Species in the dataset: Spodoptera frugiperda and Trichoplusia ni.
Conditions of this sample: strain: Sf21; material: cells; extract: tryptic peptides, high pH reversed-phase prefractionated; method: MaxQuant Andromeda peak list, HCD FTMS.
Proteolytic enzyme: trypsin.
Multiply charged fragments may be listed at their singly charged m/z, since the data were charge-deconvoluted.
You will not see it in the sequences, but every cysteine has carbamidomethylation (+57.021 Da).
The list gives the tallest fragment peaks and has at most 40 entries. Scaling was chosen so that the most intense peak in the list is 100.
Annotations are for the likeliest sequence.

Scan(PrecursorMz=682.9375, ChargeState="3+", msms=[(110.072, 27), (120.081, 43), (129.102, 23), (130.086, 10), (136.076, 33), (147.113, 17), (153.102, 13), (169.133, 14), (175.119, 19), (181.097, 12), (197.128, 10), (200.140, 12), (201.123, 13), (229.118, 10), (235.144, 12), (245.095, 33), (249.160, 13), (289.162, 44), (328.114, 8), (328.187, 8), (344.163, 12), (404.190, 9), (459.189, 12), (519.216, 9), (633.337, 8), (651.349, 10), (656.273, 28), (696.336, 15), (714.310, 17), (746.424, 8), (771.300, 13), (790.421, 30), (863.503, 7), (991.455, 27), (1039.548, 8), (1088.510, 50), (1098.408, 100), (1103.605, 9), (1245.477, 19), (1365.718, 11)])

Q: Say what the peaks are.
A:
m/z 175.119: y1
m/z 289.162: y2
m/z 404.190: y3
m/z 519.216: y4
m/z 656.273: y5
m/z 771.300: y6
m/z 1098.408: y9
m/z 1245.477: y10
m/z 328.114: b3
m/z 201.123: internal DL-28
m/z 229.118: internal DL
m/z 245.095: internal PM(ox)
m/z 328.187: internal VDL
m/z 344.163: internal PM(ox)V
m/z 459.189: internal DPM(ox)V
m/z 110.072: Imm-H
m/z 120.081: Imm-F

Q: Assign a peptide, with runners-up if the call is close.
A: DDPM(ox)VDLFPDDDHDDNR 99%

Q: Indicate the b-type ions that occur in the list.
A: b3.

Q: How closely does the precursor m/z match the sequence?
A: Calculation gives m/z 682.9376, hence an error of -0.1 ppm.

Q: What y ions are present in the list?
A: y1, y2, y3, y4, y5, y6, y9 and y10.